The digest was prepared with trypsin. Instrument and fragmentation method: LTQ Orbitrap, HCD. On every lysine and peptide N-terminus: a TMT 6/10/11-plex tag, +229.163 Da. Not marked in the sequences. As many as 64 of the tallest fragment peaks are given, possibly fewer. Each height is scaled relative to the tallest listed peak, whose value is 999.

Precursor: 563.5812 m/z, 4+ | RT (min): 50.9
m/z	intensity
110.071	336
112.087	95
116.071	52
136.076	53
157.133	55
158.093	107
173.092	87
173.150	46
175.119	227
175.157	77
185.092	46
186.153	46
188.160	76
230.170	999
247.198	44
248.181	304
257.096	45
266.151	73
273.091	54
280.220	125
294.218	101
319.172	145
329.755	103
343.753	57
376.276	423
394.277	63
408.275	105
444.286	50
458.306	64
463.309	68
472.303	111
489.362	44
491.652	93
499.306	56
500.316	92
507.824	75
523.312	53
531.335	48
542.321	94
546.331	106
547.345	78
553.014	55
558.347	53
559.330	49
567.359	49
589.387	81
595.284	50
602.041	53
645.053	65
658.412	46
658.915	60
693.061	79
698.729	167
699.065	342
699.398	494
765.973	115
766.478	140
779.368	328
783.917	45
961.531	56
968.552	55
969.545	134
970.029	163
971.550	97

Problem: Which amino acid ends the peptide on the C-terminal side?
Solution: Arginine (R)

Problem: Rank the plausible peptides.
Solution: KVEQATKPSFESGR (prob. 0.99)

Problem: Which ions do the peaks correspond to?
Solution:
- 230.170: whole tag
- 779.368: y_7
- 175.119: y_1
- 319.172: y_3
- 472.303: b_4^2
- 158.093: y_1-NH3
- 408.275: b_3^2
- 294.218: b_1^2
- 112.087: R-NH3 immonium
- 491.652: b_7^3
- 693.061: b_13^3
- 507.824: b_5^2
- 645.053: b_11^3
- 343.753: b_2^2
- 499.306: b_5-NH3^2
- 553.014: b_9^3
- 602.041: b_10^3
- 558.347: b_6^2
- 595.284: y_5
- 559.330: parent-NH3^4
- 658.412: int QATK

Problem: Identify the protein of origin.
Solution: RNA-binding motif protein, X chromosome (RBMX, P38159), residues 80 to 93.

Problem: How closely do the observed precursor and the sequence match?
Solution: The theoretical m/z is 563.5808, which gives an error of +0.7 ppm.